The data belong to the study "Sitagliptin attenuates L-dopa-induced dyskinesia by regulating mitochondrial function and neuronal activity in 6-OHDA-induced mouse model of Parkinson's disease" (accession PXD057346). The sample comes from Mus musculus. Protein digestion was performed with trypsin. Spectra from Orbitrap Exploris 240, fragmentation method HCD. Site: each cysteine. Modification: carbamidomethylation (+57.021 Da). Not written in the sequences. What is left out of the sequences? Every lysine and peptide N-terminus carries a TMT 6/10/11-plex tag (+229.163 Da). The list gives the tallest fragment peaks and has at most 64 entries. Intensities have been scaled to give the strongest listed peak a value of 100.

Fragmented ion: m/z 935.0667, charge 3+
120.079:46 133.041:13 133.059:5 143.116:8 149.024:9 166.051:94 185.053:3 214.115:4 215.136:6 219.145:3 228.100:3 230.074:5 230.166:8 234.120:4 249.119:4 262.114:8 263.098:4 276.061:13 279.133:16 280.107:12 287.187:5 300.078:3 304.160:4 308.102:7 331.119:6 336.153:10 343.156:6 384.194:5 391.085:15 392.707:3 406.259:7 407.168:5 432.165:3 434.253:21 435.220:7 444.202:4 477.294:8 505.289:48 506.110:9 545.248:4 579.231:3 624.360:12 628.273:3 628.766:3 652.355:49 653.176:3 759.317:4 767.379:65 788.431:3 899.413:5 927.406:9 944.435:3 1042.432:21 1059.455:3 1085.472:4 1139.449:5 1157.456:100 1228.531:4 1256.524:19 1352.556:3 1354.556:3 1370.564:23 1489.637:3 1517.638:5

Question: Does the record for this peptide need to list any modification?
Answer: The answer is yes: oxidation on M22.

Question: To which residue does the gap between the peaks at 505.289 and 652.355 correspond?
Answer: The interval measures 147.066 and matches phenylalanine (F), residue mass 147.068.

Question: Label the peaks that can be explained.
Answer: y1+ = 166.051; y2+ = 279.133; y3+ = 336.153; y4+ = 435.220; b1+ = 287.187; b2+ = 434.253; b3+ = 505.289; b4+ = 652.355; b5+ = 767.379; b6+ = 927.406; b7+ = 1042.432; b8+ = 1157.456; b9+ = 1256.524; b10+ = 1370.564; b11+ = 1517.638; y2-CH4SO+ = 215.136; b8-H2O+ = 1139.449; b10-H2O+ = 1352.556; a2+ = 406.259; a3+ = 477.294; a4+ = 624.360; a6+ = 899.413; a9+ = 1228.531; a11+ = 1489.637; VN internal = 214.115; DN internal = 230.074; NF-CO internal = 234.120; FT internal = 249.119; NF internal = 262.114; FD internal = 263.098; DC internal = 276.061; CF-CO internal = 280.107; FVG internal = 304.160; CF internal = 308.102; TDN internal = 331.119; DNL internal = 343.156; DCD internal = 391.085; CFV internal = 407.168; TTDN internal = 432.165; TDNL internal = 444.202; DCDD internal = 506.110; immonium F = 120.079; immonium C(cam) = 133.041; cleaved tag = 230.166

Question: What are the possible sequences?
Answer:
1) GFAFDCDDVNFTTDNLCFVGLM(ox) (confidence 0.99)

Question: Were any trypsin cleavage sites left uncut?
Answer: None.

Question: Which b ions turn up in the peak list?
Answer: b1, b2, b3, b4, b5, b6, b7, b8, b9, b10 and b11.

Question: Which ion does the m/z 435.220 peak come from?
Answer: The ion y4+ gives the peak at m/z 435.220; it corresponds to the last 4 residues (VGLM), charge 1+.